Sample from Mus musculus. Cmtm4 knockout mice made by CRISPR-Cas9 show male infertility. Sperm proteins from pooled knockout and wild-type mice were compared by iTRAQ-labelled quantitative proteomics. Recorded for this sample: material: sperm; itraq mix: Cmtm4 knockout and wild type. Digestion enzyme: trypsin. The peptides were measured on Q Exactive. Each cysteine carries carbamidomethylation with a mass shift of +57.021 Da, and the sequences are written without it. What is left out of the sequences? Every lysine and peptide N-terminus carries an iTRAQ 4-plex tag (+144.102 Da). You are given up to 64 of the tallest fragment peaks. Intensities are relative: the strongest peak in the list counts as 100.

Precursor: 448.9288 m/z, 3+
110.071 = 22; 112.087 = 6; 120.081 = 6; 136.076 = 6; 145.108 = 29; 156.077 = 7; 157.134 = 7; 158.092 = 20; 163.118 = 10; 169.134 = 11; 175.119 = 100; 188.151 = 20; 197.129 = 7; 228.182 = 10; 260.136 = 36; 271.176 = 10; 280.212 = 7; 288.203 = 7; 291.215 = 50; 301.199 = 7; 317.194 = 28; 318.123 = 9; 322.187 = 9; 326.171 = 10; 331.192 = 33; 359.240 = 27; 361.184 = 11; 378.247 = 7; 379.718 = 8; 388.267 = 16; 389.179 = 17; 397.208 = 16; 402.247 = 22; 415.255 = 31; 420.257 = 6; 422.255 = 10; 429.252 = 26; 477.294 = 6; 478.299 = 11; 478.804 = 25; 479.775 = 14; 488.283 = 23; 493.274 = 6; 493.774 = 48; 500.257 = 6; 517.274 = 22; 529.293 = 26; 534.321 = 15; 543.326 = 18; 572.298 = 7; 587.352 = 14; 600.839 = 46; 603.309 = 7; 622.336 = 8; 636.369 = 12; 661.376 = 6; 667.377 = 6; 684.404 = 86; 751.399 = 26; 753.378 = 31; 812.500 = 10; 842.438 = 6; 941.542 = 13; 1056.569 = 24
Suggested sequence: DEKPVEAIR
How sure: almost certain, 99%
Other contenders: none close
Mods: only the fixed ones | Mass error: -0.5 ppm | Bonds covered: 8 of 8 | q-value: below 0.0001 | Source protein: DnaJ homolog subfamily C member 3 (Dnajc3, Q91YW3) | Protein positions: 319-327 | Protein's organism: Mus musculus | Residues whose order the peaks leave open: none
Matched peaks: 112.087 Imm-R-NH3; 145.108 tag ion; 158.092 y1-NH3; 169.134 int PV-CO; 175.119 y1; 197.129 int PV; 260.136 b1; 271.176 y2-NH3; 288.203 y2; 322.187 b3-H2O^2; 326.171 int PVE; 331.192 b3^2; 359.240 y3; 361.184 a2; 379.718 b4^2; 389.179 b2; 397.208 int PVEA; 402.247 int EK; 429.252 b5^2; 478.804 y7^2; 488.283 y4; 493.774 b6^2; 529.293 b7^2; 534.321 y8-H2O^2; 543.326 y8^2; 587.352 y5; 661.376 b3; 667.377 y6-NH3; 684.404 y6